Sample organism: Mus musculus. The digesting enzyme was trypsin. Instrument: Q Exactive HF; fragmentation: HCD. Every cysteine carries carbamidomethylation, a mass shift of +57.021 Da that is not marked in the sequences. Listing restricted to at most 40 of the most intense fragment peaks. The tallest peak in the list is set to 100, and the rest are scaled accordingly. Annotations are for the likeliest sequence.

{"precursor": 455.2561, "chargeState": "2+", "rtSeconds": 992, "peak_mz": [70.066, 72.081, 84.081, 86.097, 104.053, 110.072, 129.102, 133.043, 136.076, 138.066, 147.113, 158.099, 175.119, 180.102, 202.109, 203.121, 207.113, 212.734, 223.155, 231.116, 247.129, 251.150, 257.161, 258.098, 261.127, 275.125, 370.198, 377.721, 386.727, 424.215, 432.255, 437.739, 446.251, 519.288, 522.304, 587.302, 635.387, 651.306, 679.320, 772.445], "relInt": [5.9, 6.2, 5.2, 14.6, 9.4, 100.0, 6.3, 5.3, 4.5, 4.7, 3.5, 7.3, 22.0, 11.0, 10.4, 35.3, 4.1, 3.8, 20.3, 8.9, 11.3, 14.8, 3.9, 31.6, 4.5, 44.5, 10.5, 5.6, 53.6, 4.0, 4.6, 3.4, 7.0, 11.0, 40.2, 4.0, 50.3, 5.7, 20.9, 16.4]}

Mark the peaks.
- y1+ +R, 175.119
- y4+ +TFV, 522.304
- y5+ +I, 635.387
- y6+ +H, 772.445
- y6++, 386.727
- b2+ +HH, 275.125
- y2-NH3+, 257.161
- y6-H2O++, 377.721
- b3-H2O+, 370.198
- a2+, 247.129
- p-H2O++, 446.251
- HI-CO internal, 223.155
- HI internal, 251.150
- immonium V, 72.081
- immonium L/I, 86.097
- immonium H, 110.072

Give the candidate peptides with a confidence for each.
1. HHITFVR (prob. 99%)

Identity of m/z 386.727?
m/z 386.727, ion y6++, the last 6 residues (HITFVR), charge 2+.

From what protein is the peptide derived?
Titin (Ttn, A2ASS6), residues 7579 to 7585.